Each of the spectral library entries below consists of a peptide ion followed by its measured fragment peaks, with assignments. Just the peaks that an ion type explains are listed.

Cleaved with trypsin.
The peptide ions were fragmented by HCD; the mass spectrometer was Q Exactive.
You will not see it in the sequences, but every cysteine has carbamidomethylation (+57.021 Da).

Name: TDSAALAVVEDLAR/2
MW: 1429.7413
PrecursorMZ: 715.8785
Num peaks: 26
102.0554 11 immonium E
143.1178 24 internal AV-CO
157.1333 16 internal AL-CO
159.0767 21 internal SA
171.1125 12 internal AV
175.1189 34 y1
185.1282 16 internal AL
217.0817 25 b2
230.1133 30 internal SAA
286.1036 16 b3-H2O
304.1112 11 b3
345.1401 10 internal DSAA
357.1406 19 b4-H2O
359.2397 12 y3
428.1732 18 b5-H2O
446.1876 21 b5
474.2685 13 y4
541.2602 14 b6-H2O
559.2729 11 b6
603.3104 22 y5
612.2939 11 b7-H2O
702.3776 56 y6
801.4463 71 y7
872.4835 100 y8
985.5693 51 y9
1056.6069 31 y10
Probability correct: 99%

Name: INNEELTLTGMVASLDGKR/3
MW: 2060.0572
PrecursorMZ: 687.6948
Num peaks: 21
173.1285 42 internal SL-CO
175.1189 69 y1
183.1128 34 internal SL-H2O
201.1232 36 internal SL
215.1390 42 internal LT
228.1344 64 b2
244.0920 32 internal NE
360.2338 33 y3
567.8011 37 y11^2
624.3438 29 y12^2
674.8663 62 y13^2
675.3746 82 y6
731.4116 45 y14^2
746.4166 100 y7
795.9279 39 y15^2
845.4868 61 y8
860.4576 30 y16^2
917.4730 46 y17^2
974.4948 36 y18^2
1033.5447 80 y10
1134.5924 75 y11
Probability correct: 99%

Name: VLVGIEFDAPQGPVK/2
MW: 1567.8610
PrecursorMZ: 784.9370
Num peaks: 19
120.0809 49 immonium F
129.1020 14 y1-H2O
185.1646 64 a2
213.1595 100 b2
249.1231 51 internal EF-CO
270.1805 22 internal LVG
277.1180 65 internal EF
369.2494 33 b4
383.2655 15 internal LVGI
399.2242 15 internal VGIE
400.2580 17 y4
625.3661 56 y6
696.4034 46 y7
811.4299 38 y8
958.4996 71 y9
1087.5415 97 y10
1200.6262 20 y11
1257.6479 70 y12
1356.7186 22 y13
Probability correct: 99%

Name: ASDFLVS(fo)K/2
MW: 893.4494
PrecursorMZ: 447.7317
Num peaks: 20
72.0815 46 immonium V
84.0814 19 immonium K-NH3
86.0970 100 immonium L/I
120.0809 43 immonium F
129.1021 19 y1-H2O
131.0814 42 a2
141.0657 10 b2-H2O
147.1122 11 y1
159.0764 33 b2
235.1067 12 internal DF-CO
244.1305 9 y2-H2O
256.0925 9 b3-H2O
262.1395 22 y2
263.1017 10 internal DF
361.2075 19 y3
376.1859 16 internal DFL
474.2939 13 y4
621.3630 15 y5
736.3835 22 y6
823.4193 16 y7
Probability correct: 90%